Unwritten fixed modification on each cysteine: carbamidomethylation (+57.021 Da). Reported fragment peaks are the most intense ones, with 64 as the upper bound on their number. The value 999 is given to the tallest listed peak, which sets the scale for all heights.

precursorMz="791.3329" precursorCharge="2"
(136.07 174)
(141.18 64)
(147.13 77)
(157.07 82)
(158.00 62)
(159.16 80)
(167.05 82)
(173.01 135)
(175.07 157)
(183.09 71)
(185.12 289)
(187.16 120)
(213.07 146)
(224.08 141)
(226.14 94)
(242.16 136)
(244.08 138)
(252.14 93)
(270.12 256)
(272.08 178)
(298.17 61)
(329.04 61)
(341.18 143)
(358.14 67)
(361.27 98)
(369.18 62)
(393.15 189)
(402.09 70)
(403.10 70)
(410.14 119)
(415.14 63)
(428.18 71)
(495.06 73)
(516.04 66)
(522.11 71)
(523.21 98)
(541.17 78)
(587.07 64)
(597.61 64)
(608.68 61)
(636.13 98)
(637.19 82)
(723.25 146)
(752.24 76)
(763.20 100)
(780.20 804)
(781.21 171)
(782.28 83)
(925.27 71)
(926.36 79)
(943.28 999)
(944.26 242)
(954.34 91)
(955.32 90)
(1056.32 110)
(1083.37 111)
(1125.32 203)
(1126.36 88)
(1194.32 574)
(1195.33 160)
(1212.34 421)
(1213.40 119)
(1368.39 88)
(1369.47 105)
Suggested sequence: DGVSS[Phospho]IYGSNEAFR
Probability: 55%
Alternative assignments: DGVS[Phospho]SIYGSNEAFR - 40%
Measured neutral mass: 1580.651 Da
Fragment annotation for the leading candidate: 175.07 -> y1+ +R; 393.15 -> y3+ +AF; 522.11 -> y4+ +E; 636.13 -> y5+ +N; 723.25 -> y6+ +S; 780.20 -> y7+ +G; 943.28 -> y8+ +Y; 1056.32 -> y9+ +I; 173.01 -> b2+ +DG; 272.08 -> b3+ +V; 157.07 -> y1-H2O+; 763.20 -> y7-NH3+; 925.27 -> y8-H2O+; 926.36 -> y8-NH3+; 1125.32 -> y10-H3PO4+; 1212.34 -> y11-H3PO4+; 341.18 -> b4-H2O+; 428.18 -> b5-H3PO4+; 541.17 -> b6-H3PO4+; 244.08 -> a3+; 136.07 -> immonium Y; 781.21 -> y7+ isotope; 944.26 -> y8+ isotope; 1126.36 -> y10-H3PO4+ isotope; 1213.40 -> y11-H3PO4+ isotope

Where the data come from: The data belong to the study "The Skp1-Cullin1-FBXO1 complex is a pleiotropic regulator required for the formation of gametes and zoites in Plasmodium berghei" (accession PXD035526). Sample source (organism): Plasmodium berghei anka. Fragment tolerance: 0.5 m/z.